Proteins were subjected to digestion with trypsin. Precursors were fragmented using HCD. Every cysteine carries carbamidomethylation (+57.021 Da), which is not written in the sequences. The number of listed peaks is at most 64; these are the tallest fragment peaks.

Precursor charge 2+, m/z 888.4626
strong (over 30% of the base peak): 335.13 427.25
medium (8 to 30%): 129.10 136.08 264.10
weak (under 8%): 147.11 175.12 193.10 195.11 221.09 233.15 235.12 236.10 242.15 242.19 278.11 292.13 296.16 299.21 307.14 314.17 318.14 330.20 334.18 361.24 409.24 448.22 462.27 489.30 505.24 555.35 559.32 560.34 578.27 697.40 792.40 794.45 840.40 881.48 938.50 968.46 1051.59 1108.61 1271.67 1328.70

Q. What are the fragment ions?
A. 335.13 = b3, 264.10 = b2, 129.10 = y1-H2O, 136.08 = Y immonium, 794.45 = y7, 938.50 = y9, 448.22 = b4, 1328.70 = y13, 505.24 = b5, 1108.61 = y11, 221.09 = int(GY), 242.19 = y2-H2O, 560.34 = y5, 236.10 = a2, 334.18 = int(IGY), 1271.67 = y12, 147.11 = y1, 489.30 = y4, 697.40 = y6, 881.48 = y8, 1051.59 = y10, 361.24 = y3, 278.11 = int(GYG), 193.10 = int(GY-CO), 307.14 = a3, 235.12 = int(PH), 242.15 = int(AIG)

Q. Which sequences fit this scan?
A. [Carbamyl]-GYAIGYGIGSPHAQTIK
Chance of being right: 0.99